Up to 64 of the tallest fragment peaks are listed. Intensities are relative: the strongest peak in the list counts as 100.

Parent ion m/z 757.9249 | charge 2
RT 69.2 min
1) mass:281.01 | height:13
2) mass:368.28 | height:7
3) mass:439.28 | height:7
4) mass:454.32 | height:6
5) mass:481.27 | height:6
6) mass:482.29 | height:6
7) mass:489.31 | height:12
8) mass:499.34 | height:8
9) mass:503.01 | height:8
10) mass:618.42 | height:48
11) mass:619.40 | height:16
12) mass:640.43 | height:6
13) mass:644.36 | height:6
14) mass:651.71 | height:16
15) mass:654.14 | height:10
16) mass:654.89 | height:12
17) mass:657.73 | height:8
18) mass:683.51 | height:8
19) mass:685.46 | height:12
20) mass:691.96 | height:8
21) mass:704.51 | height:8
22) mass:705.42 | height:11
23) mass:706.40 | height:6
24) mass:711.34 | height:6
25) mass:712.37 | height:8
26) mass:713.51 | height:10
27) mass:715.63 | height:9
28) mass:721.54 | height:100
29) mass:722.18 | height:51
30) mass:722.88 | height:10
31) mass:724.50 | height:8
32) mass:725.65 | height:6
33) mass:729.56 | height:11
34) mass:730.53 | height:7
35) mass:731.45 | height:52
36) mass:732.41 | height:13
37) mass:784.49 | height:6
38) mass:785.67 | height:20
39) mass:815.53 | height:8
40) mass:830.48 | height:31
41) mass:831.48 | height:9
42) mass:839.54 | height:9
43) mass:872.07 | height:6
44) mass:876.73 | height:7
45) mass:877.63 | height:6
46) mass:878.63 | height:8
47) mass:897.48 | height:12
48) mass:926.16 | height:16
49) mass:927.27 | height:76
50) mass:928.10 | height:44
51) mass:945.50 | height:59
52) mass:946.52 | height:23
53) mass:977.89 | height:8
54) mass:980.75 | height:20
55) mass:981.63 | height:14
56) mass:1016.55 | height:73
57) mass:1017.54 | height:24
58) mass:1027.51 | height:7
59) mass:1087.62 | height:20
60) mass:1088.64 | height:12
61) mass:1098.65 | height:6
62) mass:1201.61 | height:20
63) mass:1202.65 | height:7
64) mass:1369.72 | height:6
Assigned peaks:
y4: 489.31
y5 +E: 618.42
y6 +I: 731.45
y7 +V: 830.48
y8 +D: 945.50
y9 +A: 1016.55
y10 +A: 1087.62
y11 +N: 1201.61
b5: 499.34
b7 +AD: 685.46
b8 +V: 784.49
b9 +I: 897.48
y6-H2O: 713.51
b5-H2O: 481.27
y5 M+1: 619.40
y6 M+1: 732.41
y7 M+1: 831.48
y8 M+1: 946.52
y9 M+1: 1017.54
y10 M+1: 1088.64
y11 M+1: 1202.65
Peptide candidates: {"LSLNAADVIEQLTK": "secure"}
Modified residues: none
Molecular formula: C66H115N17O23
Precursor mass error: +0.0 ppm
Explained intensity: 43%
Backbone bonds with an ion: 8 of 13
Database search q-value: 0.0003

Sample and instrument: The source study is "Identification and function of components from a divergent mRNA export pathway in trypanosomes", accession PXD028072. Derived from Trypanosoma cruzi Dm28c. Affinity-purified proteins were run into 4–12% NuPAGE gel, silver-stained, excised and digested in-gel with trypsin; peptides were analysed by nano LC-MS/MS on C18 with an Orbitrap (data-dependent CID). Conditions of this sample: strain: Dm28c; treatment: pull-down bait TcSub2. Digestion was done with trypsin. Data were collected on LTQ Orbitrap XL ETD. Fragment tolerance: 0.5 m/z.